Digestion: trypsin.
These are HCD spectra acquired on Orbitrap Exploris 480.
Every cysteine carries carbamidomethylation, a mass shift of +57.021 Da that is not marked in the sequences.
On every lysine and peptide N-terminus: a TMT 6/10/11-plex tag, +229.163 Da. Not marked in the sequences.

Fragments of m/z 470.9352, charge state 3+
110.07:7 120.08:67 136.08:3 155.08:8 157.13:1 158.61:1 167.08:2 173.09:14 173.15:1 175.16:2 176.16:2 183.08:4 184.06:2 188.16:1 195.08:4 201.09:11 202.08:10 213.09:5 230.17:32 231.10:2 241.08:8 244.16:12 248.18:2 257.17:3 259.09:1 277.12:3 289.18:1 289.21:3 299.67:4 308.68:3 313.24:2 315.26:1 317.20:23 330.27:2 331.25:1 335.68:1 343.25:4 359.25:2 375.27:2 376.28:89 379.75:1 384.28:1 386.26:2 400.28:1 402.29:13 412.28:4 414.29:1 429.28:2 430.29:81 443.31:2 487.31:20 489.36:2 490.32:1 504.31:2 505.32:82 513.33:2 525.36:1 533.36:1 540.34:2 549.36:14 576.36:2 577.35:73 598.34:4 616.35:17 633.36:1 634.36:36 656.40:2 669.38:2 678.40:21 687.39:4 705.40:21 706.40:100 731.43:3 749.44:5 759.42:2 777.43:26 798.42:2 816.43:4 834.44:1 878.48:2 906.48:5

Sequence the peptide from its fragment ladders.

Precursor m/z 470.9352 at 3+ works out to 1409.784 Da neutral mass.

y series, read from the C-terminus, starting from water plus a proton (19.018):
y1 376.28: +357.26 = K(+229.16)
y2 505.32: +129.04 = E
y3 634.36: +129.04 = E
y4 705.40: +71.04 = A
y5 834.44: +129.04 = E
Last y -> MH+ (whole peptide): 576.35 = unidentified residues

b ions, from the N-terminus, starting at a proton (1.007):
b1 317.20: +316.19 = S with the terminal +229.16
b2 430.29: +113.09 = L/I
b3 577.35: +147.06 = F
b4 706.40: +129.05 = E
b5 777.43: +71.03 = A
b6 906.48: +129.05 = E
MH+ less water exceeds the last b ion by 486.30, corresponding to a gap that may be E + K(+229.16) (this step gives no order)

Peptide match SLFEAEEK; calc. mass 1409.781 Da. Telling L from I takes more than these masses.

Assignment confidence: very high
Peaks accounted for: immonium F 120.08, int(EA-CO) 173.09, int(EA-H2O) 183.08, int(EA) 201.09, tag ion 230.17, int(EE-CO) 231.10, int(EE-H2O) 241.08, y2-H2O++ 244.16, int(EE) 259.09, int(FE) 277.12, a1+ 289.21, y3-H2O++ 308.68, b1+ 317.20, y1-NH3+ 359.25, y1+ 376.28, a2+ 402.29, b2-H2O+ 412.28, b2+ 430.29, y2-H2O+ 487.31, y2+ 505.32, a3+ 549.36, b3+ 577.35, y3-H2O+ 616.35, y3+ 634.36, a4+ 678.40, y4-H2O+ 687.39, y4+ 705.40, b4+ 706.40, a5+ 749.44, b5-H2O+ 759.42, b5+ 777.43, y5-H2O+ 816.43, y5+ 834.44, a6+ 878.48, b6+ 906.48